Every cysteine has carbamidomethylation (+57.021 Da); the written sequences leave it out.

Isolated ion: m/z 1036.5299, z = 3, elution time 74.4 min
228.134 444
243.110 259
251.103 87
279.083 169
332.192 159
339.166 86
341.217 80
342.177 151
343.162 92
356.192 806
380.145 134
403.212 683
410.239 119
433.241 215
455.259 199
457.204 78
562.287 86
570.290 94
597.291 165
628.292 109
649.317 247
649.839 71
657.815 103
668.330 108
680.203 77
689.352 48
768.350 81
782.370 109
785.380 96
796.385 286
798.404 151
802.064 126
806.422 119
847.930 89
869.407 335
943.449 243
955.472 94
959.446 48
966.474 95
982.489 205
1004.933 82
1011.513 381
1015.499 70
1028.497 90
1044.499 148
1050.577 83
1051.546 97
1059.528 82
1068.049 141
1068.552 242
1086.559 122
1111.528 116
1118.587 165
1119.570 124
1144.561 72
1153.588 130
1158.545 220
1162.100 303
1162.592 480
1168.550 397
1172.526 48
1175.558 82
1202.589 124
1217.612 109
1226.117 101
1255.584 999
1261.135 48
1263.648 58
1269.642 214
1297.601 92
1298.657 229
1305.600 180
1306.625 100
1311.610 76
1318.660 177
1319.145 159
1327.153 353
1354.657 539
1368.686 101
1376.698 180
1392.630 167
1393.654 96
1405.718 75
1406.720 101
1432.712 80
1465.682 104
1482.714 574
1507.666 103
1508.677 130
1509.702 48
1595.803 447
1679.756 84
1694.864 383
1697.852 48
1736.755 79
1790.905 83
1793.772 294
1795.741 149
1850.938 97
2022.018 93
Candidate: INQVDSQSTLGNGVVIQVSGELSNAGHPMR (90%)
Mods: none | Elemental formula: C129H215N41O46S | Intensity explained: 65% | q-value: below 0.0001 | Order not fixed by the main ion series: I1-N2, G11-N12, G13-V14, G26-H27, P28-R30
Annotated peaks:
m/z 403.212: y3
m/z 597.291: y5
m/z 668.330: y6
m/z 782.370: y7
m/z 869.407: y8
m/z 982.489: y9
m/z 1111.528: y10
m/z 1168.550: y11
m/z 1255.584: y12
m/z 628.292: y12^2+
m/z 1354.657: y13
m/z 1482.714: y14
m/z 1595.803: y15
m/z 798.404: y15^2+
m/z 1694.864: y16
m/z 847.930: y16^2+
m/z 1850.938: y18
m/z 2022.018: y20
m/z 1011.513: y20^2+
m/z 1068.049: y21^2+
m/z 1118.587: y22^2+
m/z 1162.100: y23^2+
m/z 1226.117: y24^2+
m/z 1269.642: y25^2+
m/z 1327.153: y26^2+
m/z 1376.698: y27^2+
m/z 228.134: b2
m/z 356.192: b3
m/z 455.259: b4
m/z 570.290: b5
m/z 785.380: b7
m/z 1086.559: b10
m/z 1465.682: y14-NH3
m/z 1059.528: y21-NH3^2+
m/z 1153.588: y23-NH3^2+
m/z 1217.612: y24-NH3^2+
m/z 1261.135: y25-NH3^2+
m/z 1318.660: y26-NH3^2+
m/z 339.166: b3-NH3
m/z 768.350: b7-NH3
m/z 1068.552: b10-H2O
m/z 1297.601: b13-NH3
m/z 243.110: NQ internal
m/z 341.217: VIQ internal
m/z 342.177: NQV internal
m/z 343.162: QVD internal
m/z 457.204: NQVD internal
m/z 1162.592: y23^2+ isotope

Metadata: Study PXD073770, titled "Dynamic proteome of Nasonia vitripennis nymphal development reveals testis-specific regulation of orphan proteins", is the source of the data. Sample origin: Nasonia vitripennis. Protease for the digest: trypsin. Spectra were acquired on Q Exactive HF.